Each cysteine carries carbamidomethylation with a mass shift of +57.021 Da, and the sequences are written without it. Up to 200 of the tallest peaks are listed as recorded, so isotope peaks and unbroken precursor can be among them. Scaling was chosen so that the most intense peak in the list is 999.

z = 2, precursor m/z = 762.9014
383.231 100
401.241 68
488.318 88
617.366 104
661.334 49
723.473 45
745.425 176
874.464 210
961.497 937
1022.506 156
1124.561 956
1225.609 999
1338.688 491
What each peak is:
y(10)	1225.609
y(9)	1124.561
y(8)	961.497
y(11)	1338.688
y(7)	874.464
y(6)	745.425
y(5)	617.366
b(4)-H2O	383.231
y(4)	488.318
b(4)	401.241
y(11)-NH3++	661.334
Best hit: SVLTYSEQETLVR
Reliability: 0.99
Other possibilities: none close
Theoretical neutral mass: 1523.7831 Da
Precursor mass error: +3.3 ppm
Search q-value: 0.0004

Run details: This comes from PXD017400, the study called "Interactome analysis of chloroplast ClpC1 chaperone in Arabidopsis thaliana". Material from Arabidopsis thaliana was analysed. Experimental condition: material: rosette leaf, StrepTactin affinity eluate. Peptides were generated by digestion with trypsin. The mass spectrometer was Q Exactive.